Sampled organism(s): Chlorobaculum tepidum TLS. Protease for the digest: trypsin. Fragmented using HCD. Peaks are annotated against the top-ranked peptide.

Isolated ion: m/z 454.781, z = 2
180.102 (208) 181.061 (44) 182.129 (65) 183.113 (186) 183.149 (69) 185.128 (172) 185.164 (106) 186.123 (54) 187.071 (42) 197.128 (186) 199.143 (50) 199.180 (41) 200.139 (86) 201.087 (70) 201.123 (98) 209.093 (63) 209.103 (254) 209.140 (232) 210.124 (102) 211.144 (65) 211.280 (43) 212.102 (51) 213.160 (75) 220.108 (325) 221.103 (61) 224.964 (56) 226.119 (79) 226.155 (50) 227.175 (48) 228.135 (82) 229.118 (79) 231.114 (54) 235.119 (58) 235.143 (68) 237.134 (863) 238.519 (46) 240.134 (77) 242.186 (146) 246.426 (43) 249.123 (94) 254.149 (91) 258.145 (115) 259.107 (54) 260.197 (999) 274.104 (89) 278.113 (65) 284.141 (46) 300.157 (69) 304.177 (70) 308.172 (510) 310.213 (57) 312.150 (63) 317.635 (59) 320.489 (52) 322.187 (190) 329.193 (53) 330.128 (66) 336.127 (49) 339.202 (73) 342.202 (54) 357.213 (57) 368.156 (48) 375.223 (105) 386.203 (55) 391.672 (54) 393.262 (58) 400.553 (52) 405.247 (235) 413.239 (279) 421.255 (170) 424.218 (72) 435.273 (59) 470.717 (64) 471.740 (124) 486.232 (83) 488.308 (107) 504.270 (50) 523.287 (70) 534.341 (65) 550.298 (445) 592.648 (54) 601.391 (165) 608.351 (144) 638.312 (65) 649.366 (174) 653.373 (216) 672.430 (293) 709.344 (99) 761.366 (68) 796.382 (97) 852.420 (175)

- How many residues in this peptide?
  Its length is 8 residues.

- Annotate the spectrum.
  260.20 (y_2+) | 375.22 (y_3+) | 488.31 (y_4+) | 601.39 (y_5+) | 672.43 (y_6+) | 405.25 (y_7++) | 237.13 (b_2+) | 308.17 (b_3+) | 421.26 (b_4+) | 534.34 (b_5+) | 649.37 (b_6+) | 242.19 (y_2-H2O+) | 357.21 (y_3-H2O+) | 209.14 (a_2+) | 393.26 (a_4+) | 322.19 (HAI internal) | 342.20 (IID internal) | 413.24 (AIID internal) | 435.27 (HAII internal)

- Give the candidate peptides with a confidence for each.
  VHAIIDIK
Confidence in the match: very strong

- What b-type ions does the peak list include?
  b2, b3, b4, b5 and b6.

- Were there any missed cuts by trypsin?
  None.

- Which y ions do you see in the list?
  y2, y3, y4, y5, y6 and y7.

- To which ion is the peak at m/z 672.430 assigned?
  The ion y_6+ gives the peak at m/z 672.430; it corresponds to the last 6 residues (AIIDIK), charge 1+.